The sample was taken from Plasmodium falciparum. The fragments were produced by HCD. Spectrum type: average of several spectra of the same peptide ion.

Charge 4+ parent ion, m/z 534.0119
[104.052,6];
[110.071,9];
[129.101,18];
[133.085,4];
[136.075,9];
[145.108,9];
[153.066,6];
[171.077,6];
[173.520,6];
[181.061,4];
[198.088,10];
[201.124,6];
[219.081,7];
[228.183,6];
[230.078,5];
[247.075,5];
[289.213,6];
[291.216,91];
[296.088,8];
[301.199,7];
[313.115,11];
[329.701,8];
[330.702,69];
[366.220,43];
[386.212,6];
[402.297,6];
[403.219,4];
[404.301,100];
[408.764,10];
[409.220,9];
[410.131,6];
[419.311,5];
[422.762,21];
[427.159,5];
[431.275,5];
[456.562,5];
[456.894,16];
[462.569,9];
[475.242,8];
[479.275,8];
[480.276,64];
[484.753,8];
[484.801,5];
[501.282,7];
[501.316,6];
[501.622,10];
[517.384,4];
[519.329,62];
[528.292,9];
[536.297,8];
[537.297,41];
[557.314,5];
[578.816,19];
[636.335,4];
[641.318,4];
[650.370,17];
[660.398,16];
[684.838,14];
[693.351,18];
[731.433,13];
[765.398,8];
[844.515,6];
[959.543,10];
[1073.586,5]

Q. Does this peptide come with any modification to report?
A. Yes. To be listed: an iTRAQ 4-plex tag on the N-terminus, an iTRAQ 4-plex tag on K1, phosphorylation on T8 and an iTRAQ 4-plex tag on K14.

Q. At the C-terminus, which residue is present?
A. K = lysine.

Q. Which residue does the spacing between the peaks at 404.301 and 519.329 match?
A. gap=115.028; residue=aspartate (D); residue mass=115.027

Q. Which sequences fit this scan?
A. [iTRAQ4plex]-K[iTRAQ4plex]QDALDNT[Phospho]NDMDLK[iTRAQ4plex], 0.99

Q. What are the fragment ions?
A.
y2: 404.30
y1: 291.22
b3++: 330.70
b6++: 480.28
y3: 519.33
b4++: 366.22
b7++: 537.30
b5++: 422.76
b8-H3PO4++: 578.82
b10-H3PO4++: 693.35
y4: 650.37
b3: 660.40
b4: 731.43
b6: 959.54
whole tag: 145.11
b7-H2O++: 528.29
y5: 765.40
internal DM-CO: 219.08
y3-H2O: 501.32
immonium M: 104.05
b5: 844.52
internal DN: 230.08
internal DM: 247.08
b7: 1073.59

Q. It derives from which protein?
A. Acidic leucine-rich nuclear phosphoprotein 32-related protein (PF14_0257, Q8ILI6), residues 263 to 276.

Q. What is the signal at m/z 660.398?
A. m/z 660.398: b3, the first 3 residues (KQD), charge 1+.

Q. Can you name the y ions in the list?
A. y1, y2, y3, y4 and y5.

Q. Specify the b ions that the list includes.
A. b3, b4, b5, b6 and b7.